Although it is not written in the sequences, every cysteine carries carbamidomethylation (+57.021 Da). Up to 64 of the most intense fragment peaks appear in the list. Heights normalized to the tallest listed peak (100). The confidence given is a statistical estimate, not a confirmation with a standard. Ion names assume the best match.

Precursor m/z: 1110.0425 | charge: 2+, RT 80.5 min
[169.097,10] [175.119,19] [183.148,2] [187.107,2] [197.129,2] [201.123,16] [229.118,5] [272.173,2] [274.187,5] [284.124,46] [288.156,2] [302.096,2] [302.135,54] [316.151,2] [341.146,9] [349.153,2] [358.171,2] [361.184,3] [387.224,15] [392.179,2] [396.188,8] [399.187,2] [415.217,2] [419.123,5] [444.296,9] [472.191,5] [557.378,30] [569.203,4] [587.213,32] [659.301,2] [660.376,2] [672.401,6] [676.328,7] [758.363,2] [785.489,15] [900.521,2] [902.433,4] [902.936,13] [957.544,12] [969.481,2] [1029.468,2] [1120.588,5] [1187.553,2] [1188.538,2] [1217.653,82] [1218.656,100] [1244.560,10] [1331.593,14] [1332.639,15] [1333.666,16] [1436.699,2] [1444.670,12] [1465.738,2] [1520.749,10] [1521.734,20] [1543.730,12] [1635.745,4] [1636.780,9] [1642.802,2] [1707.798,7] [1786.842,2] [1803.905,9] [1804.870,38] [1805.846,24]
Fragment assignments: y1 at 175.12, y3 at 361.18, y9 at 1029.47, y11 at 1187.55, y12 at 1244.56, y13 at 1331.59, y14 at 1444.67, y15 at 1543.73, y16 at 1642.80, b2 at 229.12, b3 at 392.18, b6 at 676.33, b6-NH3 at 659.30, b7-NH3 at 758.36, b14-H2O at 1436.70, a2 at 201.12
Match: DLYANVVLSGGTTM[Dioxidation]FSGIADR
Conf.: 40%

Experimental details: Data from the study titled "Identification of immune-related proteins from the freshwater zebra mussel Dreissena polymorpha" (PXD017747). Sample from Dreissena polymorpha. The digest was prepared with trypsin. The experiment used Q Exactive HF as its mass spectrometer.